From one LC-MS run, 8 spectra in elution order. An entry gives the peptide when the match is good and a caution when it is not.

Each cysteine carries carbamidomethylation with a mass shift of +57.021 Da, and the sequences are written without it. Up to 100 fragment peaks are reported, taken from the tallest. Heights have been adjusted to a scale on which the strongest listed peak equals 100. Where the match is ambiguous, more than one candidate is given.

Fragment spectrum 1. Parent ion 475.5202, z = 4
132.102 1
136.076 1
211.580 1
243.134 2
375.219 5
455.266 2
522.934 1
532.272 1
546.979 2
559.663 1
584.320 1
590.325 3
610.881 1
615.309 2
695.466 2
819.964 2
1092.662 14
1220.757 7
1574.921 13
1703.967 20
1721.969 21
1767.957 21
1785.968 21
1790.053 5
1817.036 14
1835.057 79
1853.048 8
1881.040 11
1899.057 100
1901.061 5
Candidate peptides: {"IGRLVRPKGDKM[Oxidation]RDEL": "90%"}
Peak annotations:
| m/z | ion |
|---|---|
| 1899.057 | precursor |
| 1767.957 | b15 |
| 1721.969 | y15-CH4SO |
| 1785.968 | y15 |
| 1703.967 | b15-CH4SO |
| 1092.662 | b10 |
| 1574.921 | b14-CH4SO |
| 1220.757 | b11 |
| 615.309 | y5-CH4SO |
| 546.979 | b14(3+) |
| 695.466 | b6 |
| 243.134 | y2-H2O |
| 819.964 | b14(2+) |
| 132.102 | y1 |
| 610.881 | b11(2+) |
| 532.272 | y4 |

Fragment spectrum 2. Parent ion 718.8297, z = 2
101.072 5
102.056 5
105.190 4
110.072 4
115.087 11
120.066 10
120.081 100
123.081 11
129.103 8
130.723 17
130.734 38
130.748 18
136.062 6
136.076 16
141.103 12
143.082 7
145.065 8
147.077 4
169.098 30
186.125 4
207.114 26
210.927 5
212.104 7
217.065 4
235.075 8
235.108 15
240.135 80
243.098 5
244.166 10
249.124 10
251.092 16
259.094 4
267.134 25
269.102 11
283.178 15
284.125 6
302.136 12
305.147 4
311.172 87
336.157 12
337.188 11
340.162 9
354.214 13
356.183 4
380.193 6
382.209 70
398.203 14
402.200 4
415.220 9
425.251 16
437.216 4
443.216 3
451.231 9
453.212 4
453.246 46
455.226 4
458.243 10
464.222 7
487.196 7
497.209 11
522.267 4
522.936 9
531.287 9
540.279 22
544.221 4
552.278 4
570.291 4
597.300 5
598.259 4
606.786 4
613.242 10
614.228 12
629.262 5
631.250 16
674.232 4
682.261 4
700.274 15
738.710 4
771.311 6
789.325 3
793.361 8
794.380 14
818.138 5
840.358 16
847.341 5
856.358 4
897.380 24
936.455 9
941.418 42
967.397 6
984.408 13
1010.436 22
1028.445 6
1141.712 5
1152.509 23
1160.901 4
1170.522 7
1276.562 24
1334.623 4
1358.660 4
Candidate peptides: none found

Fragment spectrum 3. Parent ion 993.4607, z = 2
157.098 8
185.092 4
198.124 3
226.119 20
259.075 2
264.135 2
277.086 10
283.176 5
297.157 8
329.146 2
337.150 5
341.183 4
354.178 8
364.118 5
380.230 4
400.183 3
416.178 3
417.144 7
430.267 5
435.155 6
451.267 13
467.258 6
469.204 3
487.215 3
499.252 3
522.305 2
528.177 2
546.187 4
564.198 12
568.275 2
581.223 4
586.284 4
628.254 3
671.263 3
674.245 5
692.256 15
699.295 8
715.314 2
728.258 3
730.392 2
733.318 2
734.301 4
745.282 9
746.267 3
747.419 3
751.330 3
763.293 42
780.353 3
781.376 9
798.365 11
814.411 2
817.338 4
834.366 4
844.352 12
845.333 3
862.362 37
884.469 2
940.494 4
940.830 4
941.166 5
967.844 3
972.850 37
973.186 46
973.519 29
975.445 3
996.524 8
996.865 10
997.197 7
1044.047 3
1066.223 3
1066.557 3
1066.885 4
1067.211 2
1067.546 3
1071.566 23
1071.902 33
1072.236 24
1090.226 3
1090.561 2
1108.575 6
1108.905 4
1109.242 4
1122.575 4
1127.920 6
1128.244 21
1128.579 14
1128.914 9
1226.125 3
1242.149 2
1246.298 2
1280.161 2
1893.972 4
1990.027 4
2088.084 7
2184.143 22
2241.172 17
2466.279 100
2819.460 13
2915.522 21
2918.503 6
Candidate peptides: unknown

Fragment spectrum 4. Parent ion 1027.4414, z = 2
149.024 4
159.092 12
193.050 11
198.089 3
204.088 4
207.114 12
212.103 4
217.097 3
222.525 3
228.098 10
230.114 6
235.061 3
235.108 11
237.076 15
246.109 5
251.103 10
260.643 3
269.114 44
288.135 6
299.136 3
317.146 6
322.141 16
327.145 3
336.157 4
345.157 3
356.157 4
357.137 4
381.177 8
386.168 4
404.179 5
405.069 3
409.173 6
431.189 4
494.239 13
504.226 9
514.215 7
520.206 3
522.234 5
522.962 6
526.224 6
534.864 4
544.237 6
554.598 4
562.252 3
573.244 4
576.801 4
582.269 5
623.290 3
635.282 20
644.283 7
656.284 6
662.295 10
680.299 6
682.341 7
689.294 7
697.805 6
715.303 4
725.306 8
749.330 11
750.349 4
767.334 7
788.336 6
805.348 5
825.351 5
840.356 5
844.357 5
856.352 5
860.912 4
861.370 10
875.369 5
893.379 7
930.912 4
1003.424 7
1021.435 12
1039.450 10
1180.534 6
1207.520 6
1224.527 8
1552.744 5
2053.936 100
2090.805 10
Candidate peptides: {"FSTWGTSGSQGQSTQSSAYS": "90%"}
Peak annotations:
| m/z | ion |
|---|---|
| 269.114 | y2 |
| 322.141 | y3-H2O |
| 494.239 | a4 |
| 1021.435 | b10-H2O |
| 159.092 | imm. W |
| 207.114 | a2 |
| 235.108 | b2 |
| 749.330 | b7-H2O |
| 1039.450 | b10 |
| 228.098 | GTS-H2O internal |
| 662.295 | b6-H2O |
| 251.103 | y2-H2O |
| 504.226 | b4-H2O |
| 725.306 | y7-H2O |
| 1224.527 | b12 |
| 893.379 | b9-H2O |
| 767.334 | b7 |
| 514.215 | y5 |
| 680.299 | b6 |
| 409.173 | y4-H2O |
| 317.146 | QST internal |
| 522.234 | b4 |
| 246.109 | GTS internal |
| 404.179 | STQS internal |
| 336.157 | b3 |
| 327.145 | TWG-H2O internal |
| 217.097 | b2-H2O |
| 345.157 | TWG internal |
| 299.136 | QST-H2O internal |

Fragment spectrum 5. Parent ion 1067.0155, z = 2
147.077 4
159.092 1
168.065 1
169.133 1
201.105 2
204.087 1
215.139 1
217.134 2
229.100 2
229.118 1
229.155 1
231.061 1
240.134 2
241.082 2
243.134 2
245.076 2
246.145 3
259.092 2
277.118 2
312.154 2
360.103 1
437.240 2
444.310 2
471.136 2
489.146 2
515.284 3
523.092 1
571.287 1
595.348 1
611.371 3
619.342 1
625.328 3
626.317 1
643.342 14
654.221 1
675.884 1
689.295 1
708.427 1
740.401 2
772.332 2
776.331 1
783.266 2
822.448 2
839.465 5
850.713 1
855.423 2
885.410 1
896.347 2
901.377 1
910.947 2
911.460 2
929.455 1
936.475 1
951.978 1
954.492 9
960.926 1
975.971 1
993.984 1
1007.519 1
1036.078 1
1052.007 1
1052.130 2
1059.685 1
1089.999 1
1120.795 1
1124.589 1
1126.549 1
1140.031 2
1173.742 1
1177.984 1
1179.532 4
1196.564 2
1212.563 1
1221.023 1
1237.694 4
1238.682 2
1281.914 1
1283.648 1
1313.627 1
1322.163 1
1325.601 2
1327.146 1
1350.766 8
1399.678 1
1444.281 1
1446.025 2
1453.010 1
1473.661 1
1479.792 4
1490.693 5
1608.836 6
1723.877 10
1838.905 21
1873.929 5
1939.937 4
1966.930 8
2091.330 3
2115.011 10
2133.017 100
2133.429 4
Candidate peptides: {"[Acetyl]-SEKKQPVDLGLLEEDDEF": "99%"}
Peak annotations:
| m/z | ion |
|---|---|
| 2133.017 | precursor |
| 1838.905 | b16 |
| 643.342 | b5 |
| 1723.877 | b15 |
| 954.492 | b8 |
| 1350.766 | b12 |
| 1608.836 | b14 |
| 839.465 | b7 |
| 1490.693 | y13 |
| 1237.694 | b11 |
| 1179.532 | y10 |
| 1479.792 | b13 |
| 515.284 | b4 |
| 625.328 | b5-H2O |
| 489.146 | EEDD internal |
| 896.347 | y7 |
| 910.947 | b16-H2O(2+) |
| 740.401 | b6 |
| 312.154 | PVD internal |
| 783.266 | y6 |
| 241.082 | b2-H2O |
| 259.092 | b2 |
| 277.118 | y2-H2O |
| 822.448 | b7-NH3 |
| 360.103 | EDD internal |
| 1124.589 | b10 |
| 993.984 | y17-NH3(2+) |
| 654.221 | y5 |
| 595.348 | PVDLGL internal |
| 675.884 | b12(2+) |
| 929.455 | y16-NH3(2+) |
| 619.342 | b11(2+) |
| 626.317 | b5-NH3 |
| 936.475 | b8-H2O |
| 975.971 | b17-NH3(2+) |

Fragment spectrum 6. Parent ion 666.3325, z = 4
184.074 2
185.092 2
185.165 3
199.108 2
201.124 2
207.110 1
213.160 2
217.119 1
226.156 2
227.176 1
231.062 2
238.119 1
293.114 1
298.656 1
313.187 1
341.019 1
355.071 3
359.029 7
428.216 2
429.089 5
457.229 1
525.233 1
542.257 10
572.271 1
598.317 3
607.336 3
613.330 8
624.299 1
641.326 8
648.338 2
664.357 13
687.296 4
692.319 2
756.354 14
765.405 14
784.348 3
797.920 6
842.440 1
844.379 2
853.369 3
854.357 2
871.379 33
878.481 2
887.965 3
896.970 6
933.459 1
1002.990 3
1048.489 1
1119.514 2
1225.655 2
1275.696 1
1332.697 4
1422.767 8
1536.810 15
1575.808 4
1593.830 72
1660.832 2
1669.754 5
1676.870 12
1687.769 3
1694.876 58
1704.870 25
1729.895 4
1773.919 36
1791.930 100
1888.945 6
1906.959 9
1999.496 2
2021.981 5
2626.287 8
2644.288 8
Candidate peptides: {"SPKDNVDDPTGNFRSGPLTGWRVF": "99%"}
Peak annotations:
| m/z | ion |
|---|---|
| 1791.930 | y16 |
| 1593.830 | y14 |
| 1694.876 | y15 |
| 1773.919 | y16-H2O |
| 871.379 | b8 |
| 1536.810 | y13 |
| 765.405 | y6 |
| 756.354 | b7 |
| 664.357 | y5 |
| 1676.870 | y15-H2O |
| 542.257 | b5 |
| 1906.959 | y17 |
| 613.330 | a6 |
| 641.326 | b6 |
| 1422.767 | y12 |
| 1888.945 | y17-H2O |
| 1669.754 | b16-H2O |
| 2021.981 | y18 |
| 1575.808 | y14-H2O |
| 853.369 | b8-H2O |
| 607.336 | y4 |
| 1687.769 | b16 |
| 1002.990 | y18-NH3(2+) |
| 185.092 | b2 |
| 428.216 | b4 |
| 226.156 | PK internal |
| 878.481 | y7 |
| 199.108 | PT internal |
| 231.062 | DD internal |
| 854.357 | b8-NH3 |
| 1275.696 | y11 |
| 313.187 | b3 |
| 525.233 | b5-NH3 |
| 624.299 | b6-NH3 |

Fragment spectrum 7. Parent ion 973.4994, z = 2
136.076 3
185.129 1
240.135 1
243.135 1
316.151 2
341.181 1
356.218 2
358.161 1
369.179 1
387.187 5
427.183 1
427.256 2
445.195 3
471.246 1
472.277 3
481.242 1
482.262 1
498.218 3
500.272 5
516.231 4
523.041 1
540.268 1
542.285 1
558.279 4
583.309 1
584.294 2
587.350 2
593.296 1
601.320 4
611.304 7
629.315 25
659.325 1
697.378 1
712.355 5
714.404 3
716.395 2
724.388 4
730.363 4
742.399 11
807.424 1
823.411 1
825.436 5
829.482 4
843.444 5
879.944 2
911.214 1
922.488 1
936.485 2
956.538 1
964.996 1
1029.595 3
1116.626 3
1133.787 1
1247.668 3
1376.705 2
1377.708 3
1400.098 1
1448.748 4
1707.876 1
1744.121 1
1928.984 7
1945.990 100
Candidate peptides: {"[Gln->pyro-Glu]-QKTGTAEMSSILEERILG": "90%"}
Peak annotations:
| m/z | ion |
|---|---|
| 1945.990 | precursor |
| 829.482 | y7 |
| 1247.668 | y11 |
| 1116.626 | y10 |
| 1029.595 | y9 |
| 716.395 | y6 |
| 1376.705 | y12 |
| 587.350 | y5 |
| 240.135 | b2 |
| 481.242 | b5-H2O |
| 964.996 | precursor-NH3(2+) |
| 341.181 | b3 |

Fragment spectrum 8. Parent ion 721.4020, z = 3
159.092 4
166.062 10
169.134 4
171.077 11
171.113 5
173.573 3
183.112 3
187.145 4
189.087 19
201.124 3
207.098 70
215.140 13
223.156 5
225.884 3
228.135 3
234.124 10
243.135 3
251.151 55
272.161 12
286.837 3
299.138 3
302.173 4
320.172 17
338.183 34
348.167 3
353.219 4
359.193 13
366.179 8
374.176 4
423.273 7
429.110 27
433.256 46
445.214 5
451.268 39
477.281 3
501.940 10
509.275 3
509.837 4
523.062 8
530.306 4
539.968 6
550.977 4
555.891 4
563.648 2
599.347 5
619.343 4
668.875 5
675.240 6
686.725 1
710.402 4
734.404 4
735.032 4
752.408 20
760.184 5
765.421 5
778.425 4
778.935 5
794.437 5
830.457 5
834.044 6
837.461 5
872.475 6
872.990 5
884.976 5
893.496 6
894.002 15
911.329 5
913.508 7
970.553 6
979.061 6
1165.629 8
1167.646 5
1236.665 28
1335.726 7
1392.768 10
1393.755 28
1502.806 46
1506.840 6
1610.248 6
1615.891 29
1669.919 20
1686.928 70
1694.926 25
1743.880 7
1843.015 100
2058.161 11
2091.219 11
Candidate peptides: {"IHSLPPEGKLGIMELAVGLTS": "90%"}
Peak annotations:
| m/z | ion |
|---|---|
| 1843.015 | b18 |
| 207.098 | y2 |
| 1686.928 | b16 |
| 251.151 | b2 |
| 1502.806 | b14 |
| 433.256 | b4-H2O |
| 451.268 | b4 |
| 338.183 | b3 |
| 1615.891 | b15 |
| 189.087 | y2-H2O |
| 320.172 | b3-H2O |
| 215.140 | LT internal |
| 359.193 | y4-H2O |
| 272.161 | GLT internal |
| 913.508 | b18-NH3(2+) |
| 423.273 | a4 |
| 893.496 | b17(2+) |
| 223.156 | a2 |
| 171.113 | LG internal |
| 445.214 | MELA internal |
| 302.173 | y3-H2O |
| 187.145 | LT-CO internal |
| 530.306 | b5-H2O |
| 374.176 | IME internal |
| 183.112 | SL-H2O internal |
| 509.275 | PPEGK internal |
| 243.135 | EL internal |
| 228.135 | AVG internal |
| 201.124 | SL internal |

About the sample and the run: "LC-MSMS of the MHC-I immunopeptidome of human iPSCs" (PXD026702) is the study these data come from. The sample analysed here came from Homo sapiens. The study profiles MHC class I-presented peptides of human induced pluripotent stem cells to find pluripotency-associated peptides that could serve as shared tumor-specific antigens. Three iPSC lines were analysed either untreated or after interferon gamma treatment to raise MHC-I levels, each in two technical injections. No enzymatic digestion preceded the measurement of these peptides. Mass spectrometer used: Q Exactive HF.